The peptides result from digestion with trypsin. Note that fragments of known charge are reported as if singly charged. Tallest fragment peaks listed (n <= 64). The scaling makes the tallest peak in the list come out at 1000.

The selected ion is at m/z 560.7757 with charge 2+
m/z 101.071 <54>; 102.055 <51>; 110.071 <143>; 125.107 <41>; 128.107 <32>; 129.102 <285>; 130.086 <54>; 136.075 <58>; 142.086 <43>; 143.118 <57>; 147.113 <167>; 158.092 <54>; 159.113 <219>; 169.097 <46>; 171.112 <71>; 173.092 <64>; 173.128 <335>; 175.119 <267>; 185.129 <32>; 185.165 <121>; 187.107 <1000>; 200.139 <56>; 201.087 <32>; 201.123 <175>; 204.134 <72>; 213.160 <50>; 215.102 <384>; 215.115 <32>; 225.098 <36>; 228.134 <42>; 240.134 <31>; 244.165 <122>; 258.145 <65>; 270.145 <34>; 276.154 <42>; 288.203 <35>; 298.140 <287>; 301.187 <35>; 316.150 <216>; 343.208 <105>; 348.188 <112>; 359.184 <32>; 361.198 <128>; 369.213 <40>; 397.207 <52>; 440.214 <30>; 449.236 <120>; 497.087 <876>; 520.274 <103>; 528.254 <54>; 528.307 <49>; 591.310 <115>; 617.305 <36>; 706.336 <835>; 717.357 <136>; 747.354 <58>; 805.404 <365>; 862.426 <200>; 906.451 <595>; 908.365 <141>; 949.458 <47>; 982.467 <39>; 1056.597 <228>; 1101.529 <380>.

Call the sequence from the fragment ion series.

The uncharged mass of the precursor at m/z 560.7757 (2+) is 1119.537 Da.

With water plus a proton (19.018) as the starting point, the y ladder from the C-terminus reads:
y1 147.113: +128.095 = K
y2 204.134: +57.021 = G
y4 348.188: +144.054 = possibly G + S
y5 449.236: +101.048 = T
y6 520.274: +71.038 = A
y7 591.310: +71.036 = A
y8 706.336: +115.026 = D
y9 805.404: +99.068 = V
y10 906.451: +101.047 = T
Last y ion to MH+: 214.09 = possibly D + V

From a start of one proton (1.007), the b ions read from the N-terminal end:
b2 215.102: +214.095 = possibly D + V
b3 316.150: +101.048 = T

From these steps alone: <214.095>TVDAAT<144.054>GK.

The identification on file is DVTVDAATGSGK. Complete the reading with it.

214.095 = DV (calculated 214.095)
144.054 = GS (calculated 144.053)
Whole peptide: calculated 1119.541 Da, measured 1119.537.

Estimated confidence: 0.99
Fragment ions:
a2+ 187.107
y8+ 706.336
y10+ 906.451
b2+ 215.102
y9+ 805.404
internal VT-CO 173.128
b3-H2O+ 298.140
y1-H2O+ 129.102
b3+ 316.150
internal VT 201.123
y1+ 147.113
y5+ 449.236
y7+ 591.310
y4+ 348.188
y6+ 520.274
y2+ 204.134
internal AT 173.092
y1-NH3+ 130.086
b4-H2O+ 397.207